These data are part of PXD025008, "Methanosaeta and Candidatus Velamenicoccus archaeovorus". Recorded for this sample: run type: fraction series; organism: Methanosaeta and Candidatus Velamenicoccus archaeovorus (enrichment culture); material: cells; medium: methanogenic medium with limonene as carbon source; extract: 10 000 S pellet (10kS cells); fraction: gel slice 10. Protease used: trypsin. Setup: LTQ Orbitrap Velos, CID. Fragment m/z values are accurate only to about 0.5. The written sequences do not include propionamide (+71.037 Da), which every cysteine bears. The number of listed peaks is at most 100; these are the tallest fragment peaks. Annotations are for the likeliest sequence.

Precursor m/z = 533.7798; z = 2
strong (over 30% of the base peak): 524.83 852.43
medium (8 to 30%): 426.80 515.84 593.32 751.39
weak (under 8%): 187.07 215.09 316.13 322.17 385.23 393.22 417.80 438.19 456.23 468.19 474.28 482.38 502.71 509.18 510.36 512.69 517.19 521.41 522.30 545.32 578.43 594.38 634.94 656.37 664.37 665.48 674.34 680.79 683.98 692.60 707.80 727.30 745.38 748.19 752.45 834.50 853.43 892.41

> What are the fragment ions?
322.17 [y2 +FR], 393.22 [y3 +A], 522.30 [y4 +E], 593.32 [y5 +A], 664.37 [y6 +A], 751.39 [y7 +S], 852.43 [y8 +T], 426.80 [y8++], 215.09 [b2 +TL], 316.13 [b3 +T], 474.28 [b5 +SA], 545.32 [b6 +A], 674.34 [b7 +E], 745.38 [b8 +A], 892.41 [b9 +F], 417.80 [y8-H2O++], 456.23 [b5-H2O], 187.07 [a2], 524.83 [prec-H2O++], 594.38 [y5 iso1], 665.48 [y6 iso1], 752.45 [y7 iso1], 853.43 [y8 iso1]

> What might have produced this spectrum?
1) TLTSAAEAFR, probability 0.99

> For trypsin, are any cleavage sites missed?
No missed cleavages.

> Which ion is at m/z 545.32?
The peak at m/z 545.32 is b6: the first 6 residues (TLTSAA), charge 1+.

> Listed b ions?
b2, b3, b5, b6, b7, b8 and b9.